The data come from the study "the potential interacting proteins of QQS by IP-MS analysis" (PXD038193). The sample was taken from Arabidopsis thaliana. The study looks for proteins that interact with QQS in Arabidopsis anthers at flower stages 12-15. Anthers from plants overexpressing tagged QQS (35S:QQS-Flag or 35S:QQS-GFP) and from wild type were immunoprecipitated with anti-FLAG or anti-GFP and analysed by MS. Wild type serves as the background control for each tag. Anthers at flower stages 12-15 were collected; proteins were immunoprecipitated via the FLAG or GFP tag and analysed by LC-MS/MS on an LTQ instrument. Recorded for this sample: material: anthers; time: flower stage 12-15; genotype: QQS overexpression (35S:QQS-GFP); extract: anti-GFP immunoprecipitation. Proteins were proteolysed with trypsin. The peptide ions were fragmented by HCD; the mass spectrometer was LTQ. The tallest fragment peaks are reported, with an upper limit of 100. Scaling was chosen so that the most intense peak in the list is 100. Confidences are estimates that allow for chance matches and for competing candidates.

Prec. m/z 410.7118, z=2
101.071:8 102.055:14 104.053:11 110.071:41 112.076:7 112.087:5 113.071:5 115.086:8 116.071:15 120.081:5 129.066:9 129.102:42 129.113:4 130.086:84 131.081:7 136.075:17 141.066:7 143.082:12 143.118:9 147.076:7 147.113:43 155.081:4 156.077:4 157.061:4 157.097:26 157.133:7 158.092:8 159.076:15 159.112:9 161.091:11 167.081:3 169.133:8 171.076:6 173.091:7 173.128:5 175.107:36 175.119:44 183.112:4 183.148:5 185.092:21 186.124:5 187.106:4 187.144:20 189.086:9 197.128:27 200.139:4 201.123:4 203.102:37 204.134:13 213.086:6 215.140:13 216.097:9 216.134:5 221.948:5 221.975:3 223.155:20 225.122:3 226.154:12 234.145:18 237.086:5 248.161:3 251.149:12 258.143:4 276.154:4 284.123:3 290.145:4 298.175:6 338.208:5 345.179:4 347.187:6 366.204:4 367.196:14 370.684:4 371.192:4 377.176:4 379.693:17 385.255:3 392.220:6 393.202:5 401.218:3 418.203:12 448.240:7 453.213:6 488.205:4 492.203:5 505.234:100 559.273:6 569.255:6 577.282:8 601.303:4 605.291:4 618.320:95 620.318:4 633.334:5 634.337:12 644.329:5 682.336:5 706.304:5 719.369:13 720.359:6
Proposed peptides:
* TTISQDR | 99%
Bond coverage: 6 of 6 | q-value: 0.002 | From protein: Acetyl-coenzyme A carboxylase carboxyl transferase subunit beta, chloroplastic (accD, P56765) | Position in protein: 34-40 | Species: Arabidopsis thaliana | Neutral mass: 819.409 Da
Ion assignments:
505.234 y4
618.320 y5
175.119 y1
203.102 b2
175.107 a2
185.092 b2-H2O
719.369 y6
418.203 y3
158.092 y1-NH3
101.071 imm. Q
298.175 b3-H2O
112.087 imm. R-NH3
129.113 imm. R
488.205 y4-NH3
290.145 y2